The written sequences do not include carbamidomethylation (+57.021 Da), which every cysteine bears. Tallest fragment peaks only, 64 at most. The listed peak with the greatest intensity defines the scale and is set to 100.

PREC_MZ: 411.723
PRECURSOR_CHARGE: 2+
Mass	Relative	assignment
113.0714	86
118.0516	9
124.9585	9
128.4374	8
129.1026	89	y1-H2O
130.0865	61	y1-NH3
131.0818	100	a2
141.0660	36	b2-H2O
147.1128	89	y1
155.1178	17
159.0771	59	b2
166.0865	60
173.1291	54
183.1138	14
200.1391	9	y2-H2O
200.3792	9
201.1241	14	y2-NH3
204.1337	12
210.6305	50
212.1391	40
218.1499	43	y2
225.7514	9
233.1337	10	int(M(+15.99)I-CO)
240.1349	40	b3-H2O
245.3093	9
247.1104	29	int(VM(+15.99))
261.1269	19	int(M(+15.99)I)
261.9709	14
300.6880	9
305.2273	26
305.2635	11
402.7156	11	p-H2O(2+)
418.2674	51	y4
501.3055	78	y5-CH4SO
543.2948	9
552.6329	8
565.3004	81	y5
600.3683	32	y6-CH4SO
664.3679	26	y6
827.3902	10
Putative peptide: GTVM(+15.99)ISAK
Match confidence: near certain, 99%
Mods: oxidation on M4; Chemical formula: C34H63N9O12S; Calculated monoisotopic mass: 821.4317 Da; Intensity explained: 65%; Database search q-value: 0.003; Residues the ladder does not order: G1-T2, I5-S6

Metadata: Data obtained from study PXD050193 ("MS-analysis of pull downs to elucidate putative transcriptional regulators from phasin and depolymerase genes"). Taxon: Cupriavidus necator H16. Sample conditions: strain: Re2058/pCB113 (derived from H16); material: promoter pull-down eluate from crude protein extract; medium: mineral salts medium with canola oil and urea; treatment: promoter DNA pull-down. The enzyme used for digestion was trypsin. The spectra were recorded on Q Exactive HF. These are deconvoluted peaks, so an ion of higher charge, the precursor included, can appear at its 1+ m/z.